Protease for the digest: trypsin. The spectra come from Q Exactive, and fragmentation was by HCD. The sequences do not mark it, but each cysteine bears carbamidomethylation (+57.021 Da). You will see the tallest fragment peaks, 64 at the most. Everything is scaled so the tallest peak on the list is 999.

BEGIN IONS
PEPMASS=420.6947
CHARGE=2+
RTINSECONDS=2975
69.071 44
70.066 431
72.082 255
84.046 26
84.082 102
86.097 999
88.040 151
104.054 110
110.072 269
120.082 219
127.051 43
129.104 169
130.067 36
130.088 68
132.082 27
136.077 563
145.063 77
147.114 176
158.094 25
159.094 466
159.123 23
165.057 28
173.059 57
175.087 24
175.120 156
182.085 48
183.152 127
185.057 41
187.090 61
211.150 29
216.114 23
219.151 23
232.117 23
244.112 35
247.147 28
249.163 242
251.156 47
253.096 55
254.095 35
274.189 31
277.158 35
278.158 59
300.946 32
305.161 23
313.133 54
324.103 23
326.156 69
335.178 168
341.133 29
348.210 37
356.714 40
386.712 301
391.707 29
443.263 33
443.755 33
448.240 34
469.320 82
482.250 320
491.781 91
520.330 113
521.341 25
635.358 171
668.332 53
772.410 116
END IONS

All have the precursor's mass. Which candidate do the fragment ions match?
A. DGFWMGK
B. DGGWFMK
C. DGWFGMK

C. How many b and y ions match? 4 for A, 4 for B and 6 for C.

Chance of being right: 99%
Fragment annotation: 159.094 is imm W, 482.250 is y4, 120.082 is imm F, 147.114 is y1, 129.104 is y1-H2O, 335.178 is y3, 88.040 is a1, 104.054 is imm M, 84.082 is imm K-NH3, 145.063 is a2, 326.156 is y5-NH3++, 130.088 is y1-NH3, 278.158 is y2, 173.059 is b2, 668.332 is y5, 341.133 is b3-H2O